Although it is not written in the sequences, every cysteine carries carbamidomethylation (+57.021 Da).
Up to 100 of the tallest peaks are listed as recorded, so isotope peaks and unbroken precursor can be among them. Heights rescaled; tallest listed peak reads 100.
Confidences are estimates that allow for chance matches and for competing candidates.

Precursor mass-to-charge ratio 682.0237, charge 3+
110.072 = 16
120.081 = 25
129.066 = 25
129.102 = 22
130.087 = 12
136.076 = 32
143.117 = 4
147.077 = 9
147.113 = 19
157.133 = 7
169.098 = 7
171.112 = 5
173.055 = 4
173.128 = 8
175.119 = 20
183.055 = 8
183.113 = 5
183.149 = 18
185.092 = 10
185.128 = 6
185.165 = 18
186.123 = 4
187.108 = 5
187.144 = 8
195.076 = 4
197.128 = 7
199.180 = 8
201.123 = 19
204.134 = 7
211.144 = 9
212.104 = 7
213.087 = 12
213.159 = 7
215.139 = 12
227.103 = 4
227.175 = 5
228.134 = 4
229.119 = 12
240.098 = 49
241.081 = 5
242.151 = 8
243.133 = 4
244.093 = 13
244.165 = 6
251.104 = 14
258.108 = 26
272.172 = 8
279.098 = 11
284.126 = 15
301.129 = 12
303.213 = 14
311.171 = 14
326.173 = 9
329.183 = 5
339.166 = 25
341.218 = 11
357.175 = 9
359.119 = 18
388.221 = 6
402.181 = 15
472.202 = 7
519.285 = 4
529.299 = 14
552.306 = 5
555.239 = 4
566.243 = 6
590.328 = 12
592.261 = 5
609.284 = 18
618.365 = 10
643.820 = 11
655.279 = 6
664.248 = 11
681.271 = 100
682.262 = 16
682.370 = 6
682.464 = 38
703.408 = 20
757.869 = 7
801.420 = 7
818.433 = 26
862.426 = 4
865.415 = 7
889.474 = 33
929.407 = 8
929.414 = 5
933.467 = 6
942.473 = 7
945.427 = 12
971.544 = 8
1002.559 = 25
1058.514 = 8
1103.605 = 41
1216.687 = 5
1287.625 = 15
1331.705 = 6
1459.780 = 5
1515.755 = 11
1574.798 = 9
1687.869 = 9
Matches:
1. EQVLDGADITLADIATDRK (confidence 99%)
Modifications: none; Monoisotopic mass: 2043.0484 Da; Mass error: +0.4 ppm; Share of listed intensity explained: 34%; Measured neutral mass: 2043.049 Da
Assigned peaks:
147.113 → y1
303.213 → y2
519.285 → y4
590.328 → y5
703.408 → y6
818.433 → y7
889.474 → y8
1002.559 → y9
1103.605 → y10
552.306 → y10++
1216.687 → y11
1331.705 → y12
1459.780 → y14
1574.798 → y15
1687.869 → y16
258.108 → b2
357.175 → b3
129.102 → y1-H2O
130.087 → y1-NH3
801.420 → y7-NH3
240.098 → b2-H2O
241.081 → b2-NH3
339.166 → b3-H2O
329.183 → a3
244.093 → internal DGA
341.218 → internal QVL
359.119 → internal DGAD

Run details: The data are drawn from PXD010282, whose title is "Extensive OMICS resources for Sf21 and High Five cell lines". Organisms in this study: Spodoptera frugiperda and Trichoplusia ni. Experimental condition: strain: Sf21; material: cells; extract: tryptic peptides, high pH reversed-phase prefractionated; method: MaxQuant Andromeda peak list, HCD FTMS. The proteins had been digested by trypsin. Charge deconvolution was applied to those fragments whose charge was readable.